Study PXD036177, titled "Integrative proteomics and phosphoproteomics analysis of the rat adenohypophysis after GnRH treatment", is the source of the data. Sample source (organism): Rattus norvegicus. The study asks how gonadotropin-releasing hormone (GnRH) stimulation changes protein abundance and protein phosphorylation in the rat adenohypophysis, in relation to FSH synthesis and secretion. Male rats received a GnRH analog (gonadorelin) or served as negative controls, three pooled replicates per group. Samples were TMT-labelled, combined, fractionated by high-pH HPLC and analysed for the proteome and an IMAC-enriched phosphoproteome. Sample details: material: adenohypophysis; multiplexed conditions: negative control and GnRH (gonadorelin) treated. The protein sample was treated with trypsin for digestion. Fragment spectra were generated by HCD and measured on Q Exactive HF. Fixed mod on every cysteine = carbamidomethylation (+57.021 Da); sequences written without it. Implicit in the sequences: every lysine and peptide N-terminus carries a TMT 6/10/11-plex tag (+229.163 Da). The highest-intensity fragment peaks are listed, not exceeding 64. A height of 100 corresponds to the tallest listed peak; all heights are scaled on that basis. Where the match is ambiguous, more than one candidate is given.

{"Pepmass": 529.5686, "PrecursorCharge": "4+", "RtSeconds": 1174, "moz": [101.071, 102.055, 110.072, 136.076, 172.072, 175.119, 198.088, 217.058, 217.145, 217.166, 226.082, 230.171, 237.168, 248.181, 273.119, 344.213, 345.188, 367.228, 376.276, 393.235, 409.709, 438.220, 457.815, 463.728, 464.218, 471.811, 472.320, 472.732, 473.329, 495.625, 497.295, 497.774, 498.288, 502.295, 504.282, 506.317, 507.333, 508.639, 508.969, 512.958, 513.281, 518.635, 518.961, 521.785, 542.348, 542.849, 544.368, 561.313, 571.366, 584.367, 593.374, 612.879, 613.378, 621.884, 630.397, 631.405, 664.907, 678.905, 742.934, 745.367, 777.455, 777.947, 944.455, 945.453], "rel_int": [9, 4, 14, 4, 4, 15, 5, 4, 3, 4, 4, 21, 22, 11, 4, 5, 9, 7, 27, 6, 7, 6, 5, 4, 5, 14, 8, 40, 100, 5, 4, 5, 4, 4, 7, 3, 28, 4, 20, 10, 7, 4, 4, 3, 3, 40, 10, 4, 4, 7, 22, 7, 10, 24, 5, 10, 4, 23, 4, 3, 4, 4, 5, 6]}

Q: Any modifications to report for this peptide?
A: The answer is no.

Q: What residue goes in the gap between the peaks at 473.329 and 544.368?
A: Subtraction gives 71.039, which matches the residue mass of alanine (A) (71.037).

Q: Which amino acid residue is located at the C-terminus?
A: K, that is, lysine.

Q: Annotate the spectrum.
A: y1 +K 376.276, y2 +P 473.329, y2++ 237.168, y3 +A 544.368, y4 +S 631.405, b5++ 471.811, b6++ +A 507.333, b7++ +A 542.849, b8++ +T 593.374, b9++ +G 621.884, b10++ +N 678.905, b11++ +Q 742.934, b8-H2O++ 584.367, b9-H2O++ 612.879, int GN 172.072, int TGN 273.119, imm(Q) 101.071, whole tag 230.171, b9-H2O++ 13C 613.378

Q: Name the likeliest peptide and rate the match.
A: {"KGQGIAATGNQSAPK": 0.99}

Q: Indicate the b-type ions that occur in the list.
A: b5, b6, b7, b8, b9, b10 and b11.

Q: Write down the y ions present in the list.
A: y1, y2, y3 and y4.

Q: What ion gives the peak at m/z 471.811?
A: The peak at m/z 471.811 belongs to b5++, i.e. the first 5 residues (KGQGI), charge 2+.